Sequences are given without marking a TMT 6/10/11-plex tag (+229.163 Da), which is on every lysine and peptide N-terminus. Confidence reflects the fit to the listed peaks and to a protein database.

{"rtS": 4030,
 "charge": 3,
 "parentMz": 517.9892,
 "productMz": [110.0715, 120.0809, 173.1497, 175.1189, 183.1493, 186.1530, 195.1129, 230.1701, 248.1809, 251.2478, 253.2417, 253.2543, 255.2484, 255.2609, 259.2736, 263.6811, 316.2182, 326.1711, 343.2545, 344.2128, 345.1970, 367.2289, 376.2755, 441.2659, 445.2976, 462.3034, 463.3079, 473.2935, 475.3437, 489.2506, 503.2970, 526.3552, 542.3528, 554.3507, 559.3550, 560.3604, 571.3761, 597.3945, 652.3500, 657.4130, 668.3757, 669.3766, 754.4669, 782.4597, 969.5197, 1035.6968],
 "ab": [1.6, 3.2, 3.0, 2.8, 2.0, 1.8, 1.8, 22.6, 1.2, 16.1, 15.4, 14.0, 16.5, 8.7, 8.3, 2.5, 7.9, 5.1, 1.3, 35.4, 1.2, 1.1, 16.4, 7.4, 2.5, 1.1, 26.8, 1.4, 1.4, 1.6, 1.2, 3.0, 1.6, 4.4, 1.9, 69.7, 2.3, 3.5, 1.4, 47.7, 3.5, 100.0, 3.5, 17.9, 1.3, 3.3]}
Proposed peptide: NPLDLLPPSK, 99%
Formula: C66[13C]8H124N14[15N]2O19
Calculated mass: 1550.9438 Da
Bond coverage: 9 of 9
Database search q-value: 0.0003
Marked peaks:
195.11 internal PP
230.17 cleaved tag
316.22 a(1)
326.17 internal PLD
344.21 b(1)
376.28 y(1)
441.27 b(2)
445.30 y(2)-H2O
463.31 y(2)
526.36 a(3)
542.35 y(3)-H2O
554.35 b(3)
560.36 y(3)
652.35 b(4)-NH3
657.41 y(4)
669.38 b(4)
754.47 a(5)
782.46 b(5)

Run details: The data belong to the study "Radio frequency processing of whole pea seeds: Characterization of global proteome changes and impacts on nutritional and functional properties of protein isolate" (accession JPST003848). Sample source (organism): Lathyrus oleraceus subsp. oleraceus. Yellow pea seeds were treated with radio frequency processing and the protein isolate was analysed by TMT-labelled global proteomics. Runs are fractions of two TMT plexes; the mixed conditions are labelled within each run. Conditions of this sample: material: seed protein isolate. Proteins were digested with trypsin. Acquisition was done on Q Exactive.